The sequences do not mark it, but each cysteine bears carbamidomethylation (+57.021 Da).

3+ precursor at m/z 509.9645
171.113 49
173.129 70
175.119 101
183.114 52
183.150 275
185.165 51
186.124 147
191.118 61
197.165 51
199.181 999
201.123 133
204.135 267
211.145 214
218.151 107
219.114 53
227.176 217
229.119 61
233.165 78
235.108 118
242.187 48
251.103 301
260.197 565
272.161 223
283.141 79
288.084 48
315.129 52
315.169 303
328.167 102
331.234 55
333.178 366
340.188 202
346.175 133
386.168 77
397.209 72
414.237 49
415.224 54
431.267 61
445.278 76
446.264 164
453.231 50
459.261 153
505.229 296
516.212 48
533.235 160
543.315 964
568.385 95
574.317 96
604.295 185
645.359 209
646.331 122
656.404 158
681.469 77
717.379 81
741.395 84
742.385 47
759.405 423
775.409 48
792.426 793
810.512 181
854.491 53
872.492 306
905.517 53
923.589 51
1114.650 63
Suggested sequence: LDGKPTFIIPIEGK [99%]
Monoisotopic mass: 1526.8708 Da; Matched intensity: 41%; Bond coverage: 8 of 13; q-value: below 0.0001; Protein's organism: Bombyx mori; Neutral mass: 1526.872 Da
Annotation: 186.124 = y2-H2O, 201.123 = a2, 204.135 = y2, 229.119 = b2, 272.161 = y5(2+), 315.169 = y3-H2O, 328.167 = int. PTF-H2O, 333.178 = y3, 340.188 = int. PIE, 346.175 = int. PTF, 397.209 = b4-NH3, 414.237 = b4, 446.264 = y4, 459.261 = int. PTFI, 543.315 = y5, 656.404 = y6, 741.395 = b7-H2O, 742.385 = b7-NH3, 759.405 = b7, 854.491 = b8-H2O, 872.492 = b8, 1114.650 = y10
Probable co-eluting peptide: LIFAENAIK/2 at m/z 509.80, with 227.176 = b2, 260.197 = y2, 331.234 = y3, 445.278 = y4, 574.317 = y5, 645.359 = y6, 792.426 = y7, 905.517 = y8

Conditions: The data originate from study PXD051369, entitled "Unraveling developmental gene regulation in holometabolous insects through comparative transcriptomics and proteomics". The sample was taken from Bombyx mori. Sample details: material: whole animal; time: pupa, day 3 post-pupation; stage: pupa. The digesting enzyme was trypsin. MS/MS on Orbitrap Exploris 480, fragmentation by HCD.